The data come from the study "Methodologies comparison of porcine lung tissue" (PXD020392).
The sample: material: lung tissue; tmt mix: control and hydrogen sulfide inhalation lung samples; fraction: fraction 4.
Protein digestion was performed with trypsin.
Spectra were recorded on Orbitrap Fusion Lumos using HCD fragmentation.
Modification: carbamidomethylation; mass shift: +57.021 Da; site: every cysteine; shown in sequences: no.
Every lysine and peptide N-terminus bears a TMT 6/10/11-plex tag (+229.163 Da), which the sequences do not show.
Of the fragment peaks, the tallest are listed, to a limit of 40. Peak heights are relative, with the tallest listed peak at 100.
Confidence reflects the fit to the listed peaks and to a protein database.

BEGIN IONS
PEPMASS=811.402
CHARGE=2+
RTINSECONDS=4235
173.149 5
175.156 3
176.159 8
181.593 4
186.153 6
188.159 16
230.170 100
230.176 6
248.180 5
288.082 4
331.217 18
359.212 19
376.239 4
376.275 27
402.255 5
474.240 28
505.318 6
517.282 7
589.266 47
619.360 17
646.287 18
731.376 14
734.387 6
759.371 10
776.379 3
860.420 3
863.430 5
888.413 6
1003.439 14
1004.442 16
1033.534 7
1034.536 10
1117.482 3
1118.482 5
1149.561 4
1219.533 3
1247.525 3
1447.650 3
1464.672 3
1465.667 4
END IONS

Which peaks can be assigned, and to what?
230.170 = tag ion, 288.082 = internal-DDG, 331.217 = a1, 359.212 = b1, 376.275 = y1, 474.240 = b2, 505.318 = y2, 589.266 = b3, 619.360 = y3, 646.287 = b4, 731.376 = a5, 734.387 = y4, 759.371 = b5, 860.420 = a6, 863.430 = y5, 888.413 = b6, 1003.439 = b7, 1004.442 = b7 iso1, 1033.534 = y7, 1117.482 = b8

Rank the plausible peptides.
EDDGLEDNEK, probability 99%

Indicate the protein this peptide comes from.
AP-3 complex subunit beta (AP3B1, F1S2G1), residues 262 to 271; number of other genes with the same peptide: 6.

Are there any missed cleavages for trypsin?
Count: 0.

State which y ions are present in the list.
y1, y2, y3, y4, y5 and y7.